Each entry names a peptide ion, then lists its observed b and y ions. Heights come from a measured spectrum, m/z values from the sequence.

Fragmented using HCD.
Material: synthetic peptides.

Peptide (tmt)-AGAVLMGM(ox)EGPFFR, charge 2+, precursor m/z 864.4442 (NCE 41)
175.119 55 y(1)
301.207 41 b(1)
322.187 9 y(2)
358.229 41 b(2)
429.266 100 b(3)
469.256 1 y(3)
528.334 99 b(4)
566.309 16 y(4)
623.330 85 y(5)
641.418 78 b(5)
752.373 18 y(6)
772.459 31 b(6)
829.480 32 b(7)
976.516 2 b(8)
1105.558 1 b(9)
1162.580 2 b(10)
1259.633 1 b(11)

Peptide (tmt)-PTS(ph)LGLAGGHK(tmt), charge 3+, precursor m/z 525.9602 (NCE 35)
257.171 42 y(2)(2+)
285.682 25 y(3)(2+)
314.192 55 y(4)(2+)
349.711 42 y(5)(2+)
376.276 100 y(1)
406.253 7 y(6)(2+)
428.271 2 b(2)
434.764 9 y(7)(2+)
491.306 4 y(8)(2+)
513.335 23 y(2)
570.356 16 y(3)
627.378 65 y(4)
698.415 26 y(5)
765.375 32 b(5)
811.499 3 y(6)
868.520 4 y(7)
878.459 9 b(6)
949.496 3 b(7)

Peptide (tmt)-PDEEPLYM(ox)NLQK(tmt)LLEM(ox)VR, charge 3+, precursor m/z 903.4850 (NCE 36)
175.119 48 y(1)
274.187 10 y(2)
421.223 10 y(3)
442.250 95 b(2)
550.265 5 y(4)
571.292 33 b(3)
631.379 5 y(8)(2+)
663.349 5 y(5)
700.335 100 b(4)
776.433 10 y(6)
797.388 10 b(5)
910.472 62 b(6)
967.011 14 b(12)(2+)
1005.060 10 y(14)(2+)
1023.553 5 b(13)(2+)
1073.535 29 b(7)
1080.095 5 b(14)(2+)
1134.103 10 y(16)(2+)
1144.616 10 b(15)(2+)
1220.571 5 b(8)
1267.668 5 b(17)(2+)

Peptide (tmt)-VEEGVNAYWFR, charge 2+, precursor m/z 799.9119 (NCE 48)
175.119 94 y(1)
322.187 15 y(2)
329.239 57 b(1)
458.281 41 b(2)
508.267 13 y(3)
587.324 37 b(3)
644.345 100 b(4)
671.330 8 y(4)
742.367 8 y(5)
743.414 54 b(5)
856.410 5 y(6)
857.457 78 b(6)
928.494 25 b(7)
1012.500 11 y(8)

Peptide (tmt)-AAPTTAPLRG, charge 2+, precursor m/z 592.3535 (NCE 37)
232.140 7 y(2)
301.207 100 b(1)
372.244 97 b(2)
406.735 1 y(8)(2+)
469.297 3 b(3)
513.314 15 y(5)
554.837 20 b(9)(2+)
570.345 50 b(4)
614.362 11 y(6)
671.393 46 b(5)
715.410 15 y(7)
742.430 76 b(6)
812.462 90 y(8)
839.482 4 b(7)
883.500 46 y(9)
952.567 7 b(8)

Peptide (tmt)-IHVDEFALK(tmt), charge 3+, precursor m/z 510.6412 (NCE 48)
240.660 34 b(2)(2+)
290.194 5 b(3)(2+)
343.254 100 b(1)
347.708 63 b(4)(2+)
376.276 63 y(1)
412.229 8 b(5)(2+)
480.313 97 b(2)
489.360 31 y(2)
560.397 19 y(3)
579.382 5 b(3)
694.409 13 b(4)
707.465 3 y(4)
823.451 3 b(5)

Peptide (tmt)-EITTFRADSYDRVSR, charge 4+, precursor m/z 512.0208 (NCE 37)
175.119 15 y(1)
259.164 74 y(4)(2+)
262.151 15 y(2)
316.677 3 y(5)(2+)
359.213 22 b(1)
361.219 22 y(3)
398.209 2 y(6)(2+)
408.874 1 y(10)(3+)
441.725 100 y(7)(2+)
457.897 3 y(11)(3+)
472.297 22 b(2)
489.285 9 b(6)(2+)
491.580 3 y(12)(3+)
499.239 13 y(8)(2+)
517.320 3 y(4)
524.803 2 b(7)(2+)
525.262 4 y(13)(3+)
534.757 34 y(9)(2+)
562.288 10 b(12)(3+)
562.957 19 y(14)(3+)
573.345 15 b(3)
582.317 68 b(8)(2+)
624.321 9 b(14)(3+)
625.833 25 b(9)(2+)
674.392 12 b(4)
707.364 7 b(10)(2+)
764.878 22 b(11)(2+)
787.390 1 y(13)(2+)
821.461 2 b(5)
843.932 1 y(14)(2+)

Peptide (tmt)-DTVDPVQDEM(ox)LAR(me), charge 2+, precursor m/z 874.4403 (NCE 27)
189.135 8 y(1)
345.197 10 b(1)
446.245 5 b(2)
520.291 3 y(4)
545.313 10 b(3)
649.334 12 y(5)
660.340 100 b(4)
764.361 2 y(6)
856.461 6 b(6)
892.419 2 y(7)
984.520 4 b(7)
1088.541 46 y(9)
1099.547 9 b(8)
1203.567 5 y(10)
1228.589 3 b(9)
1302.636 2 y(11)
1403.683 3 y(12)
1559.746 1 b(12)

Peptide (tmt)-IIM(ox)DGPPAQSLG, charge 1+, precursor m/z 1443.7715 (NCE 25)
343.254 7 b(1)
456.338 10 b(2)
572.304 1 y(6)
603.374 9 b(3)
669.357 34 y(7)
718.401 100 b(4)
726.378 14 y(8)
775.422 21 b(5)
841.405 2 y(9)
872.475 7 b(6)
988.440 6 y(10)
1040.565 18 b(8)
1101.525 7 y(11)
1168.623 30 b(9)
1255.655 14 b(10)
1368.740 25 b(11)

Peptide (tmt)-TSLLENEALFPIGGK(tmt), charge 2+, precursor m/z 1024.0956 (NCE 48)
331.218 52 b(1)
376.276 19 y(1)
418.250 100 b(2)
433.297 15 y(2)
490.319 37 y(3)
531.334 62 b(3)
603.403 6 y(4)
644.418 26 b(4)
700.456 17 y(5)
773.461 18 b(5)
847.524 3 y(6)
887.504 11 b(6)
1016.546 8 b(7)
1087.583 4 b(8)